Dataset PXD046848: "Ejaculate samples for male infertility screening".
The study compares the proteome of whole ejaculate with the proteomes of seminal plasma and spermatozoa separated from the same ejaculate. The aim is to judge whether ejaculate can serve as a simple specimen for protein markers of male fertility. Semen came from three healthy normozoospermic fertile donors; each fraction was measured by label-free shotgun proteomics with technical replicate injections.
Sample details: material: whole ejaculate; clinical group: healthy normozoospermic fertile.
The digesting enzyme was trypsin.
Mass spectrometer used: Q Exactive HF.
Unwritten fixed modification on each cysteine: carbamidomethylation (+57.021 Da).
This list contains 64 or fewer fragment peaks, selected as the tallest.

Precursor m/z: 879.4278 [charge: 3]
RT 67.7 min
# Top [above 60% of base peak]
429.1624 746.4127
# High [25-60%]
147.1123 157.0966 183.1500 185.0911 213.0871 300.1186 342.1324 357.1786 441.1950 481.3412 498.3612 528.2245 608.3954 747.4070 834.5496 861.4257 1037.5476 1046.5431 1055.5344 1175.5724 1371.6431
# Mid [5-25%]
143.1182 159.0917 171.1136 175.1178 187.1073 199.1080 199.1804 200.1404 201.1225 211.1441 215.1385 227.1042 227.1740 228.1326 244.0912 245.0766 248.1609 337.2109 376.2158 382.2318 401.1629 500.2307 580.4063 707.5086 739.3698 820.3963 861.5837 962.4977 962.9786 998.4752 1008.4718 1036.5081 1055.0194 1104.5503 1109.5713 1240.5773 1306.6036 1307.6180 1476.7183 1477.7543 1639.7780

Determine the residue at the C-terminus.
Residue: lysine (K).

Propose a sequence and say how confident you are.
SPDEVLENIYGLMEGKDPATTGATK
Probability correct: 99%
Could also be: none found

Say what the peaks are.
746.41 y8 | 429.16 b4 | 1046.54 y11 | 157.10 a2 | 300.12 b3 | 185.09 b2 | 861.43 y9 | 147.11 y1 | 528.22 b5 | 1175.57 y12 | 441.20 int. PDEV | 820.40 y16^2+ | 998.48 y19^2+ | 1104.55 y21^2+ | 1307.62 y13 13C | 1306.60 y13 | 376.22 y4 | 1055.02 y20^2+ | 500.23 a5 | 1476.72 y15 | 248.16 y2 | 1639.78 y16 | 401.16 a4

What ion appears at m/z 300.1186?
m/z: 300.1186 | Ion: b3 | Description: the first 3 residues (SPD), charge 1+

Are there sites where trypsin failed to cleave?
The number of missed sites is 1: after K16.

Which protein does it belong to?
Tubulin polymerization-promoting protein family member 2 (TPPP2, P59282), residues 86 to 110.